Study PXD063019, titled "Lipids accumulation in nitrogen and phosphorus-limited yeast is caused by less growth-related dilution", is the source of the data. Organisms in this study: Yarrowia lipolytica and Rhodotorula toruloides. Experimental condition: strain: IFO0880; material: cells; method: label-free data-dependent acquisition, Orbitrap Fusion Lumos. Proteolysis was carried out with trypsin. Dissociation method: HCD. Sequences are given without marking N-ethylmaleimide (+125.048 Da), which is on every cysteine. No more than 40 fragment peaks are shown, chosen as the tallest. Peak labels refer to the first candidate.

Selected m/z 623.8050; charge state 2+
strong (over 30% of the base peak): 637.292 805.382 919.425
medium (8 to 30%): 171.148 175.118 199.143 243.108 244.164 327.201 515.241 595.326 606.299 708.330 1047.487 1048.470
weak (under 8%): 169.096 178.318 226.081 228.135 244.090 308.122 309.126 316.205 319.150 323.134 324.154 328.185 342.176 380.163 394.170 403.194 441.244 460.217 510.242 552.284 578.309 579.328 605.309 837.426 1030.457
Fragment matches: y1 = 175.118 | y5 = 637.292 | y5(2+) = 319.150 | y6 = 708.330 | y7 = 805.382 | y7(2+) = 403.194 | y8 = 919.425 | y8(2+) = 460.217 | y9 = 1048.470 | b2 = 199.143 | b3 = 328.185 | y9-H2O = 1030.457 | a2 = 171.148 | int. PA = 169.096 | int. Q(deam)N = 244.090
Call: VVQ(deam)NPAPYSDR (very strong)
PTMs: deamidation on Q3
Formula: C54H83N15O19
Calculated monoisotopic mass: 1245.5990 Da
Precursor error: -2.8 ppm
Bonds covered: 6 of 10
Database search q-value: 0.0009
Protein match: Isocitrate dehydrogenase [NAD] subunit 2, mitochondrial (FGENESH: predicted gene_17.131, G1APK3)
Position in protein: 248-258
Protein's organism: Rhodotorula toruloides
Precursor neutral mass: 1245.595 Da